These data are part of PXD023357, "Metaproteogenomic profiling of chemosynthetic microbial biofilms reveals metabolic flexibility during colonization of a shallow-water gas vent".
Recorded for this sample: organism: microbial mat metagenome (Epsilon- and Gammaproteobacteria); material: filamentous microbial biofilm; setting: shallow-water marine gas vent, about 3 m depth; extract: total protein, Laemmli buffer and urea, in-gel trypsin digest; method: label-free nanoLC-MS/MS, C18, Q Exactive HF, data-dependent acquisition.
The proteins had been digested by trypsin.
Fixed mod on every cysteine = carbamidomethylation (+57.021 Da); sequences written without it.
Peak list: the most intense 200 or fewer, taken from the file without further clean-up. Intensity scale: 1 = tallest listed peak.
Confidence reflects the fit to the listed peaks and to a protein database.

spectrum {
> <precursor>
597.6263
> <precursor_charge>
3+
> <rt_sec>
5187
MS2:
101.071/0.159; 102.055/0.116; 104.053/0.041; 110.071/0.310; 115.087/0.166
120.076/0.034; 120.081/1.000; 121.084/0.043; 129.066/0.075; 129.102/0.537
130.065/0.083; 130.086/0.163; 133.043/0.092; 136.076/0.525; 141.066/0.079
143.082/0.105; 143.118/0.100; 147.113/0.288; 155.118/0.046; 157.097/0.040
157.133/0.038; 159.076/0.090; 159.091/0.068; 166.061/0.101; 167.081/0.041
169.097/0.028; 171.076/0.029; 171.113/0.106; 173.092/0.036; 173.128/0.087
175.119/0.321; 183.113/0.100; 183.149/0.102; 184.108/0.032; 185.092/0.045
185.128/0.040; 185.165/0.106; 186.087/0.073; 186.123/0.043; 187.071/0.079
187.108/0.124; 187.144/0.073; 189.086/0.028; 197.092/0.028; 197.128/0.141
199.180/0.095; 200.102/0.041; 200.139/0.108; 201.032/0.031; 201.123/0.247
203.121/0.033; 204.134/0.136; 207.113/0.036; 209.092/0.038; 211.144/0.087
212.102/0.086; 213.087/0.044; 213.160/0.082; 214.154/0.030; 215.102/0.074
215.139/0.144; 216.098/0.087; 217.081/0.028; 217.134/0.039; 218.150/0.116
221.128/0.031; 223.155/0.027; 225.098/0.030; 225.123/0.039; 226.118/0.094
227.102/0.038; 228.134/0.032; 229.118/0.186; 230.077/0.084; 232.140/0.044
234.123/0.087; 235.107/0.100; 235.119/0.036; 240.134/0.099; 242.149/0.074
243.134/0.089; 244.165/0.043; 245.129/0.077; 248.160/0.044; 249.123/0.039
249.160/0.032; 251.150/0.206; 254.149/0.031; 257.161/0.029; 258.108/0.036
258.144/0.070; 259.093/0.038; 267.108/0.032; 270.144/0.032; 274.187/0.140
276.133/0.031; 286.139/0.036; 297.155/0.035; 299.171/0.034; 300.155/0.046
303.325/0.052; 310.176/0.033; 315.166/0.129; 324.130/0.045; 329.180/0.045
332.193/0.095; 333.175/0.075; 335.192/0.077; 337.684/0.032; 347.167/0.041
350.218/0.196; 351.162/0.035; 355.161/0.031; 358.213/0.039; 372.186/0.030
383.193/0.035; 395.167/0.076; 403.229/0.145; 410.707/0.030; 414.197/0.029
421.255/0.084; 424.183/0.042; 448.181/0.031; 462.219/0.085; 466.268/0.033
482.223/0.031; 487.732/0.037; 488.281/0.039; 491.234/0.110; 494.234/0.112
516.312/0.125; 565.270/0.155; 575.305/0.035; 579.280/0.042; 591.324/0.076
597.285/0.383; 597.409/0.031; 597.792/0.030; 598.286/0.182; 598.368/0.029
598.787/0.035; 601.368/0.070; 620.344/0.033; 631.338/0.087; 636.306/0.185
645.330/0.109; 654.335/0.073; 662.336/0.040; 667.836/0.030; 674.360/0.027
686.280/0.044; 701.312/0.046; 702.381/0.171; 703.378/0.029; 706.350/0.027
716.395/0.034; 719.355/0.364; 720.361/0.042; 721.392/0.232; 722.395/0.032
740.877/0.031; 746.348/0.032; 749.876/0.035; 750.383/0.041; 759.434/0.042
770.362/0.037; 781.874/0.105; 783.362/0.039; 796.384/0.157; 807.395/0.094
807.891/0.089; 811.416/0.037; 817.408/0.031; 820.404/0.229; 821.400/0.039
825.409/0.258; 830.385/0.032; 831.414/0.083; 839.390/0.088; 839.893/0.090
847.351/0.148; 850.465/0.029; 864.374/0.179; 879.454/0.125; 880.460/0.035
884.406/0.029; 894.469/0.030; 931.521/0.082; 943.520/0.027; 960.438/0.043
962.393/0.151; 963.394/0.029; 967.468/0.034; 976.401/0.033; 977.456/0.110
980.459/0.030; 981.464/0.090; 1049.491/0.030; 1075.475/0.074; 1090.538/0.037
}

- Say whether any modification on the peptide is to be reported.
  Yes. Mods: oxidation on M4.

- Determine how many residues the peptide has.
  Residue count: 16.

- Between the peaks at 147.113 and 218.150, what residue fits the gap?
  With a residue mass of 71.037, alanine (A) matches the gap of 71.037.

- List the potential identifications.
  LDAM[Oxidation]RDELEADLANAK [99%]

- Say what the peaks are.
  102.055 imm. E; 104.053 imm. M; 129.102 y1-H2O; 130.086 y1-NH3; 147.113 y1; 200.139 y2-H2O; 201.123 a2; 218.150 y2; 229.118 b2; 300.155 b3; 315.166 y3-NH3; 332.193 y3; 383.193 b4-CH4SO; 403.229 y4; 424.183 b7++; 516.312 y5; 631.338 y6; 702.381 y7; 749.876 y14-CH4SO++; 750.383 y14-CH4SO++ M+1; 781.874 y14++; 783.362 b7-CH4SO; 807.395 y15-CH4SO++; 807.891 y15-CH4SO++ M+1; 830.385 y15-H2O++; 831.414 y8; 839.390 y15++; 839.893 y15++ M+1; 960.438 b8

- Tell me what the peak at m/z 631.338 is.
  Ion: y6. m/z: 631.338. Corresponds to the last 6 residues (DLANAK), charge 1+.

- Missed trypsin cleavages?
  Number missed: 1, directly after R5.

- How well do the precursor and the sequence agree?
  theoretical_mz=597.6245; error=+3.0 ppm.